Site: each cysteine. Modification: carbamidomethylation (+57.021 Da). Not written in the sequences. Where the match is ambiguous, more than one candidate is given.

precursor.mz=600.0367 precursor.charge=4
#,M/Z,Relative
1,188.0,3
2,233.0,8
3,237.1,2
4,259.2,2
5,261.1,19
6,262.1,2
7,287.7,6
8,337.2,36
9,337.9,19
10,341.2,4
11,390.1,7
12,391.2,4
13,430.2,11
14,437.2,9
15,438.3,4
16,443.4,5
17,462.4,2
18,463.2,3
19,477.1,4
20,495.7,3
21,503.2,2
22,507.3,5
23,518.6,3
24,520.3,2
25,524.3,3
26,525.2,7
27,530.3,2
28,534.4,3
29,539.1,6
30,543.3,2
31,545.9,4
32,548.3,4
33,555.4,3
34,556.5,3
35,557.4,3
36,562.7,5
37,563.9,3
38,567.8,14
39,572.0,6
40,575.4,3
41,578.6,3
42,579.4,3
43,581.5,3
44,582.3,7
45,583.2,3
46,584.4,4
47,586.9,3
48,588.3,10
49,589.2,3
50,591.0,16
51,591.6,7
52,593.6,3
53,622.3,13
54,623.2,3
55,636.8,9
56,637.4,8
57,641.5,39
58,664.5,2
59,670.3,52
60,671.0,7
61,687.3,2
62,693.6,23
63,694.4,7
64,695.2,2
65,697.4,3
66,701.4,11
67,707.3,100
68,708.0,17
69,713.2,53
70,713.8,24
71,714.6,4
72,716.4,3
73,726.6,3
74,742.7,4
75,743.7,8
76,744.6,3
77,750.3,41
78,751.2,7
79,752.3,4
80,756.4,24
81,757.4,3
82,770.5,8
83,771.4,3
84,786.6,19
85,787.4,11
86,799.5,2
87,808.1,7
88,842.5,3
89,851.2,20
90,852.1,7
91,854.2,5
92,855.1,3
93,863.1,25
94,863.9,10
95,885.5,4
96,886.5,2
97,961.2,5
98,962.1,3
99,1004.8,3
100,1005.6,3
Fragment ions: 713.2 is y18^3 | 670.3 is y17^3 | 641.5 is y16^3 | 337.2 is y5^2 | 863.1 is b15^2 | 693.6 is y11^2 | 851.2 is y14^2 | 786.6 is y13^2 | 261.1 is b2 | 567.8 is y14^3 | 622.3 is y15^3 | 437.2 is y3 | 636.8 is y10^2 | 770.5 is y6-18 | 390.1 is b3 | 477.1 is b4 | 885.5 is y7 | 886.5 is y7 13C
Rank 1: MEESGYESVLCVKPDVHVYR
Match confidence: 99%
Modified residues: only the fixed ones
Formula: C104H161N27O34S2
Theoretical neutral mass: 2396.1141 Da
Precursor error: +1.5 ppm
Cleavages seen: 11 of 19
Residues the ladder does not order: M1-E2, S8-V9, C11-K13, P14-D15, V16-H17, V18-R20

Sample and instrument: Sample conditions: run type: standard; material: synthetic tryptic peptide pool. Fragmentation was carried out by CID, with Orbitrap Fusion ETD as the instrument. Fragments were measured at unit resolution, so match them within 0.5 m/z. Origin: chemical peptide synthesis.